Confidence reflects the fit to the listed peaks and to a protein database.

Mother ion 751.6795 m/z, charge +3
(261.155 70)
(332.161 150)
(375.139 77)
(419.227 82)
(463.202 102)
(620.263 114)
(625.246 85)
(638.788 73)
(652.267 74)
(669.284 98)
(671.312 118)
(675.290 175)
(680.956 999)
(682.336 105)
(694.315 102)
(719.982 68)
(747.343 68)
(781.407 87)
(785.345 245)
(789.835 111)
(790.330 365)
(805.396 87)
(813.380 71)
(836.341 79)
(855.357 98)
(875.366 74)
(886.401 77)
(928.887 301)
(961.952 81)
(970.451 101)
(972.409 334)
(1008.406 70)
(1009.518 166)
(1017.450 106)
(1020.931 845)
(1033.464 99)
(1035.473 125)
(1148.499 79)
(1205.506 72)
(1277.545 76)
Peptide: VIPSFMC[Propionamide]QAGDFTNHN[Deamidated]GTGGK
Match probability: 0.95
Other possibilities: none found
Precursor error: +7.8 ppm | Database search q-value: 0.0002 | From protein: Peptidyl-prolyl cis-trans isomerase F, mitochondrial (PPIF, P30405) | Residues: 98-118
Identified fragments:
- y3, 261.155
- internal PSF, 332.161
- y5, 419.227
- internal PSFM, 463.202
- y13^2, 638.788
- y7, 671.312
- y19^3, 680.956
- y8, 785.345
- y15^2, 789.835
- y16^2, 855.357
- y9, 886.401
- y17^2, 928.887
- y18^2, 972.409
- y19^2, 1020.931
- y10, 1033.464
- y11, 1148.499
- y12, 1205.506

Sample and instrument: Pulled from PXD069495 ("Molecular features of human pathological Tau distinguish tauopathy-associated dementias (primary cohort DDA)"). Source organism: Homo sapiens. Sample details: material: cerebral cortex; clinical group: chronic traumatic encephalopathy; extract: sarkosyl-insoluble fraction. Protease used: trypsin. Instrument of acquisition: timsTOF Pro.